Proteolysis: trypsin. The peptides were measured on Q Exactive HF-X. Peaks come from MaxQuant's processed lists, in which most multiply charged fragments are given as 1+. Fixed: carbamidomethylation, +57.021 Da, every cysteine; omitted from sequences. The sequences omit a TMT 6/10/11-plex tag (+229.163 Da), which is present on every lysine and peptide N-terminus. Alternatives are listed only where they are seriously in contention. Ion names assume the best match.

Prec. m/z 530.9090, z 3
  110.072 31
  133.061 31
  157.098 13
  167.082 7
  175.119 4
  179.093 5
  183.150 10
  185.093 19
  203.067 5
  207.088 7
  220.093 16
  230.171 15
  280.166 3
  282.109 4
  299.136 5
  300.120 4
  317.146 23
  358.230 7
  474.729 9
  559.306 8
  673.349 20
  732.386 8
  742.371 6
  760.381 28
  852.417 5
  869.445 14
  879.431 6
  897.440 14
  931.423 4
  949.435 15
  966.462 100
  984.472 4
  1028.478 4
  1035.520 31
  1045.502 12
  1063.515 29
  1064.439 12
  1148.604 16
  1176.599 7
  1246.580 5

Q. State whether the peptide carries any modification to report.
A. Yes, this peptide has phosphorylation on S7.

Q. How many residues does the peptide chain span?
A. Length: 12 residues.

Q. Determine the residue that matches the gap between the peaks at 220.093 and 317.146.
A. Gap 97.053: proline (P), residue mass 97.053.

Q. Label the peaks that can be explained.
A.
y(1): 133.06
y(2): 220.09
y(3): 317.15
b(1): 358.23
b(3): 559.31
b(4): 673.35
b(5): 760.38
b(6): 897.44
b(7): 1064.44
y(2)-NH3: 203.07
y(3)-H2O: 299.14
y(3)-NH3: 300.12
b(5)-H2O: 742.37
b(6)-H2O: 879.43
b(7)-H3PO4: 966.46
b(8)-H3PO4: 1063.52
b(9)-H3PO4: 1176.60
a(5): 732.39
a(6): 869.45
int PS-CO: 157.10
int PS-H2O: 167.08
int PS: 185.09
imm H: 110.07
intact tag: 230.17

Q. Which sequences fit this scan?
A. QSNNSHS[+79.9663]PLPSN - high, 98%

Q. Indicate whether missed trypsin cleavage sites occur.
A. Count: 0.

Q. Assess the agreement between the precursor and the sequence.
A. The theoretical m/z is 530.9085, which gives an error of +0.9 ppm.

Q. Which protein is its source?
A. Eukaryotic translation initiation factor 2-alpha kinase 3 (EIF2AK3, Q9NZJ5), residues 1105 to 1116.

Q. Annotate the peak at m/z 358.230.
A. That's b(1) at m/z 358.230, in other words the first residue (Q), charge 1+.